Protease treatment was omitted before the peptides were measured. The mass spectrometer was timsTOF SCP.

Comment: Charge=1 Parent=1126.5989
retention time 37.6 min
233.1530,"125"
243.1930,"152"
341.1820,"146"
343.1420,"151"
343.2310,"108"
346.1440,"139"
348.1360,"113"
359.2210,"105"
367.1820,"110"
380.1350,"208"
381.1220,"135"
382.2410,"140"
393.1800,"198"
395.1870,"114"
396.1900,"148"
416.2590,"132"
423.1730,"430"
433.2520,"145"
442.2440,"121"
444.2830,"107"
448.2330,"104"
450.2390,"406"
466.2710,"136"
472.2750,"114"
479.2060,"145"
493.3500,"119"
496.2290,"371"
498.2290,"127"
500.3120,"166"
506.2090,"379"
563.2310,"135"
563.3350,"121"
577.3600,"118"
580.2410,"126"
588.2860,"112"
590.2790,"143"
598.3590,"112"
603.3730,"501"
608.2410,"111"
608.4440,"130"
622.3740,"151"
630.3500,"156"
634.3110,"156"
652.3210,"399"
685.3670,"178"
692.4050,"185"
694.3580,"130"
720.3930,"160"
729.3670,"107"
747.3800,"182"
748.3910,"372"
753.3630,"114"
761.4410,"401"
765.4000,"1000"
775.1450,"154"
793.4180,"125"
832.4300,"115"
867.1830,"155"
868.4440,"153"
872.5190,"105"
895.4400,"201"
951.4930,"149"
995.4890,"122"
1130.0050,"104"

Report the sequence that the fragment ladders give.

The precursor ion at m/z 1126.5989 carries charge 1+, so its neutral mass is 1125.592 Da.

y ladder as read from the C-terminus, with water plus a proton (19.018) as the base:
y2 233.1530: +214.1352 = a gap that may be L/I + T (this step gives no order)
y ion 603.3730: +370.2200 = an open gap
y ion 761.4410: +158.0680 = a gap that may be A + S, or G + T (this step gives no order)
From the last y ion up to MH+: 365.16 = an open gap

b fragments, read from the N-terminus, starting with one proton (1.007):
b ion 423.1730: +422.1657 = an open gap
b ion 652.3210: +229.1480 = a gap that may be K + T (this step gives no order)
b ion 765.4000: +113.0790 = L/I
b ion 995.4890: +230.0890 = a gap that may be E + T, or M + V (this step gives no order)
Final b -> MH+ less water: 113.10 = L/I

Across the two ladders, b 423.1730 to the complement of y 761.4410: 57.01 = G
Across the two ladders, b 423.1730 to the complement of y 603.3730: 101.06 = T
Across the two ladders, b 652.3210 to the complement of y 603.3730: 128.09 = K
Across the two ladders, b 765.4000 to the complement of y 233.1530: 129.05 = E
Across the two ladders, b 995.4890 to the complement of y 233.1530: 101.04 = T

Result: <365.16>GTKLETL, incomplete where a mass is shown. Mass does not tell L from I, so L stands for either.

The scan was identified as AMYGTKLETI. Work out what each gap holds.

AMY accounts for the 365.16 gap (calc. 365.141).
Total: 1125.574 Da calculated, 1125.592 Da from the precursor.

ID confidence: 0.99
Marked peaks:
- 233.15: y2
- 343.23: internal TKL
- 423.17: b4
- 450.24: internal YGTK
- 472.28: internal TKLE
- 506.21: b5-H2O
- 603.37: y5
- 634.31: b6-H2O
- 652.32: b6
- 747.38: b7-H2O
- 761.44: y7
- 765.40: b7
- 995.49: b9